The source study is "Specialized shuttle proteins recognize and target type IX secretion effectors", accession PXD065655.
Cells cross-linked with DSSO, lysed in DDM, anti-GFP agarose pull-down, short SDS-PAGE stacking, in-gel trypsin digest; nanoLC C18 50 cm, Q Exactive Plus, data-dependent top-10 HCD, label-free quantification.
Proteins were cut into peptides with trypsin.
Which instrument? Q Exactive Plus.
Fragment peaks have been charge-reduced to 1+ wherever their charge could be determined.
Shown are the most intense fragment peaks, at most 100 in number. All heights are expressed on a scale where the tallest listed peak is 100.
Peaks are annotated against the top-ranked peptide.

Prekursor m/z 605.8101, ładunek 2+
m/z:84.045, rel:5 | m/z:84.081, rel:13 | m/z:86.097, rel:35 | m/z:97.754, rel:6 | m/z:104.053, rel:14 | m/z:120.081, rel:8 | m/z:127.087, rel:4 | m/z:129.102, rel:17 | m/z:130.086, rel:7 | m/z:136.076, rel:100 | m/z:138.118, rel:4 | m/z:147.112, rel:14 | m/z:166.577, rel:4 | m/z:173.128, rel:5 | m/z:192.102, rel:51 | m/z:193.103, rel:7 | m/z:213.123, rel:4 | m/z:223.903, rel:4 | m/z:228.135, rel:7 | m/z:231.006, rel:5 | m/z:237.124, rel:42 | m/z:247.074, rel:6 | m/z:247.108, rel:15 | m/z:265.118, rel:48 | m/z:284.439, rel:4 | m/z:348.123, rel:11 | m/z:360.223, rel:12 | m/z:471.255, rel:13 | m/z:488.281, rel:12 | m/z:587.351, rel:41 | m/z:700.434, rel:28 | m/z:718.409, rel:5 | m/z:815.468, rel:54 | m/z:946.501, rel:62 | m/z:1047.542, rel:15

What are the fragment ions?
y1 = 147.11, y3 = 360.22, y4 = 488.28, y5 = 587.35, y6 = 700.43, y7 = 815.47, y8 = 946.50, y9 = 1047.54, b2 = 265.12, y1-H2O = 129.10, y1-NH3 = 130.09, y4-NH3 = 471.26, b2-H2O = 247.11, a2 = 237.12, int VQ = 228.14, int MD = 247.07, int TMD = 348.12, Imm-Q-NH3 = 84.05, Imm-K-NH3 = 84.08, Imm-L/I = 86.10, Imm-M = 104.05, Imm-Y = 136.08

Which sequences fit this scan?
YTMDIVQNVK [firm, 99%]